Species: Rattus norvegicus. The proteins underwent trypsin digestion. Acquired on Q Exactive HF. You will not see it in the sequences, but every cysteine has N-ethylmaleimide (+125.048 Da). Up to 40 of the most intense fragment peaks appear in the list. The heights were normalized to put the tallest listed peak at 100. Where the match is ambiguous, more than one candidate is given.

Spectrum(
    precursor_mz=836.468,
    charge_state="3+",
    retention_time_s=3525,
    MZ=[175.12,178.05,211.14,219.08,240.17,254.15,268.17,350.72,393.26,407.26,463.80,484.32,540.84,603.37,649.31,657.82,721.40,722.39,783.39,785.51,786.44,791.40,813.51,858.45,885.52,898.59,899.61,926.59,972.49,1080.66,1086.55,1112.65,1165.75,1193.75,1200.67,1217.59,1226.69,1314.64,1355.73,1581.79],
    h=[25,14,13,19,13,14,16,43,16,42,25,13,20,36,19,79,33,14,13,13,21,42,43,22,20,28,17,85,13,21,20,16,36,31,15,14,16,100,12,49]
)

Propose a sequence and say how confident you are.
HRIPVPILPGLPMNNHGNYIVR
ID confidence: 0.99

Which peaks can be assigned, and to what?
  175.12 y1
  721.40 y6
  858.45 y7
  972.49 y8
  1086.55 y9
  1217.59 y10
  1314.64 y11
  657.82 y11++
  1581.79 y14
  791.40 y14++
  407.26 b3
  603.37 b5
  350.72 b6++
  813.51 b7
  926.59 b8
  463.80 b8++
  1080.66 b10
  540.84 b10++
  1193.75 b11
  649.31 y11-NH3++
  785.51 a7
  1165.75 a11
  211.14 internal-IP
  268.17 internal-LPG

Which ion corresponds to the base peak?
What appears at m/z 1314.64 is y11, namely the last 11 residues (PMNNHGNYIVR), charge 1+.